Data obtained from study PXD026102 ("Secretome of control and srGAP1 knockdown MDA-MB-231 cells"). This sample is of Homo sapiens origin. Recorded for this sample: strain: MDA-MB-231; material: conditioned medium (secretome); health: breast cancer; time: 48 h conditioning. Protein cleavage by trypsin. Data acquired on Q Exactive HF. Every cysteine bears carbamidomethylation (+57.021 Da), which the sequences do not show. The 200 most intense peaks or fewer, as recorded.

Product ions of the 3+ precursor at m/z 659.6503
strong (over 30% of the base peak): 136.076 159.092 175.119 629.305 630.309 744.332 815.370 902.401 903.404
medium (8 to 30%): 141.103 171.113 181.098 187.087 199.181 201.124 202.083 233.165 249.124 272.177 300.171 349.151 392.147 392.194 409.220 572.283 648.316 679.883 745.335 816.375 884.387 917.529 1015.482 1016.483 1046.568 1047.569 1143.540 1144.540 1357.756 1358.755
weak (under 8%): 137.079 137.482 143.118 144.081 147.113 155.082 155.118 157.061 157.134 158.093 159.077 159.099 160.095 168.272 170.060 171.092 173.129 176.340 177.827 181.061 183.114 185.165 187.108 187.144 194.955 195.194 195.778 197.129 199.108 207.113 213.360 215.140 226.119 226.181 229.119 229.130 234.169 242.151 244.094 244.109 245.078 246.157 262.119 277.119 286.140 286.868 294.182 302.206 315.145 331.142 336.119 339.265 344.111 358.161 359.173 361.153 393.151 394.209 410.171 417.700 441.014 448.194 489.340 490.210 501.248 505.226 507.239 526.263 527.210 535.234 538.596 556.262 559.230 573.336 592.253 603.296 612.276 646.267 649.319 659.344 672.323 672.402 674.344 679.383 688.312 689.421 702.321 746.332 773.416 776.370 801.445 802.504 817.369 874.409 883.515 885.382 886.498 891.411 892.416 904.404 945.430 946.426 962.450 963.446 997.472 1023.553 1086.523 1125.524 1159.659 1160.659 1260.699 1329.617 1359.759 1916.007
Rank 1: LWSNFWGALSADGYYAR
Estimated confidence: 99%
Other candidates: none close
Modified residues: none | Calculated monoisotopic mass: 1975.9217 Da | Matched intensity: 63% | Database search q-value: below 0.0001 | Species: Homo sapiens
Assigned peaks:
| m/z | ion |
|---|---|
| 629.31 | y_5 |
| 902.40 | y_8 |
| 744.33 | y_6 |
| 159.09 | Imm-W |
| 136.08 | Imm-Y |
| 815.37 | y_7 |
| 175.12 | y_1 |
| 903.40 | y_8+i |
| 630.31 | y_5+i |
| 745.34 | y_6+i |
| 409.22 | y_3 |
| 272.18 | a_2 |
| 349.15 | int. SNF |
| 1143.54 | y_11 |
| 816.38 | y_7+i |
| 300.17 | b_2 |
| 1015.48 | y_9 |
| 201.12 | int. LS |
| 572.28 | y_4 |
| 392.19 | y_3-17 |
| 884.39 | y_8-18 |
| 1144.54 | y_11+i |
| 648.32 | b_5 |
| 202.08 | int. SN |
| 1016.48 | y_9+i |
| 229.13 | y_2-17 |
| 158.09 | y_1-17 |
| 891.41 | b_7 |
| 246.16 | y_2 |
| 535.23 | int. WSNF |
| 962.45 | b_8 |
| 183.11 | int. LS-18 |
| 885.38 | y_8-18+i |
| 892.42 | b_7+i |
| 336.12 | int. DGY |
| 904.40 | y_8+2i |
| 649.32 | b_5+i |
| 173.13 | int. LS-28 |
| 945.43 | b_8-17 |
| 244.11 | int. WG |
| 1125.52 | y_11-18 |
| 1086.52 | y_10 |
| 746.33 | y_6+2i |
| 137.08 | Imm-Y+i |
| 242.15 | int. GAL |
| 963.45 | b_8+i |
| 997.47 | y_9-18 |
| 501.25 | b_4 |
| 244.09 | int. ADG |
| 160.10 | Imm-W+i |
| 946.43 | b_8-17+i |
| 159.08 | int. SA |
| 1329.62 | y_12 |
| 315.15 | int. WGA |
| 262.12 | int. NF |
| 612.28 | y_5-17 |
| 331.14 | int. SNF-18 |